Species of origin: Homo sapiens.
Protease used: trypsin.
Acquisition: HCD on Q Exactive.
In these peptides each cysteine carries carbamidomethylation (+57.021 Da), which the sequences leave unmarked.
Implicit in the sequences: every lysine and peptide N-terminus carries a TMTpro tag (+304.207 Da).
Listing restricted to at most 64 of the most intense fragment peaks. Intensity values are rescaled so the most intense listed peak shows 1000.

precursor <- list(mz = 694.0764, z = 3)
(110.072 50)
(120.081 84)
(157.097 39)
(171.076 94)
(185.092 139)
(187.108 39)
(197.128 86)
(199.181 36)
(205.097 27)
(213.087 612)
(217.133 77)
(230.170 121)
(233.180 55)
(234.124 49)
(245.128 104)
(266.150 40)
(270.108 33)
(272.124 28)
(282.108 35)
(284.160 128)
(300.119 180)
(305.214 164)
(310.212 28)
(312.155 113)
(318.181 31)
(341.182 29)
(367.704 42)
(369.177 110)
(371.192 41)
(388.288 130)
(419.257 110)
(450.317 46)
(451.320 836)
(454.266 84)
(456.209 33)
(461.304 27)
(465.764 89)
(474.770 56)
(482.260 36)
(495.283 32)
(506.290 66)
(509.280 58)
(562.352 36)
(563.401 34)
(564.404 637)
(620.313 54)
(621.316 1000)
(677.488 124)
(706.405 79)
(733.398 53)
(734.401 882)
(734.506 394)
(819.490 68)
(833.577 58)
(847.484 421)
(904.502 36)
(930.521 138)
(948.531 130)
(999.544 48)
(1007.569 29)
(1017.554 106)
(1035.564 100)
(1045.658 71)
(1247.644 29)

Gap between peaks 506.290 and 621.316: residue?
The spacing of 115.026 matches aspartate (D), whose residue mass is 115.027.

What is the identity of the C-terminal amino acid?
K (lysine).

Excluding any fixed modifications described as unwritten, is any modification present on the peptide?
No modification to report.

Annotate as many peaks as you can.
mz,ion
157.097,VG internal
185.092,SP internal
213.087,PD internal
272.124,DVG internal
282.108,SPD-H2O internal
300.119,SPD internal
305.214,whole tag
312.155,PDV internal
369.177,PDVG internal
419.257,b1
451.320,y1
482.260,PDVGL internal
506.290,b2
564.404,y2
621.316,b3
677.488,y3
706.405,a4
734.401,b4
734.506,y4
819.490,a5
833.577,y5
847.484,b5
930.521,b6-H2O
948.531,b6
1007.569,a7
1017.554,b7-H2O
1035.564,b7
1045.658,y7
1247.644,b9

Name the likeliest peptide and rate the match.
NSDLLTSPDVGLLK
Confidence in the match: 0.99

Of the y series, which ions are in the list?
y1, y2, y3, y4, y5 and y7.